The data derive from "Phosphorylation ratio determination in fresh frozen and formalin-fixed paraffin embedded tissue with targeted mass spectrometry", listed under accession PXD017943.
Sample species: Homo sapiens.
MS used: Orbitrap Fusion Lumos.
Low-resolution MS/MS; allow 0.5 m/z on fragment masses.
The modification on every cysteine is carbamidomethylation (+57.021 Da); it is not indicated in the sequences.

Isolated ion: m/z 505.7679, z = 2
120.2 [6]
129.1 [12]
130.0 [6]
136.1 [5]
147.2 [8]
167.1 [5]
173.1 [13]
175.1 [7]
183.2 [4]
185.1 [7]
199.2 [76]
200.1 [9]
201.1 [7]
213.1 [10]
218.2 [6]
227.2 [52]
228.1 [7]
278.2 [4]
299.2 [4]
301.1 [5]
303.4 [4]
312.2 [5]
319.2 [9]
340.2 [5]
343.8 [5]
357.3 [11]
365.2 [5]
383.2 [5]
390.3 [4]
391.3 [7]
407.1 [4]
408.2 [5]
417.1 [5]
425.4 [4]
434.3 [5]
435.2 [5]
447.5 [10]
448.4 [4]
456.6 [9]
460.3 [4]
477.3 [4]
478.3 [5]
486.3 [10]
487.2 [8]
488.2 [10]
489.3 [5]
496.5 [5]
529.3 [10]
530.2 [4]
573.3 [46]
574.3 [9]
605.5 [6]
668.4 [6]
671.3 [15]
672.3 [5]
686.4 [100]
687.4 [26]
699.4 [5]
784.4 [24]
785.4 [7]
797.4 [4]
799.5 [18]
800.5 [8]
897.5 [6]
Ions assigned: 686.4 (y6-H3PO4) | 199.2 (a2) | 227.2 (b2) | 687.4 (y6-H3PO4 isotope) | 784.4 (y6) | 799.5 (y7-H3PO4) | 129.1 (y1-H2O) | 357.3 (y3-NH3) | 488.2 (y4) | 147.2 (y1) | 800.5 (y7-H3PO4 isotope) | 785.4 (y6 isotope) | 897.5 (y7) | 425.4 (b4-H3PO4)
ID: IIES[+79.9663]NKVK
Confidence: fairly confident
Precursor mass error: +0.3 ppm
Intensity explained: 51%
Bonds covered: 4 of 7
Source protein: Alpha-methylacyl-CoA racemase (AMACR, Q9UHK6)
Position in protein: 372-379
Neutral mass: 1009.521 Da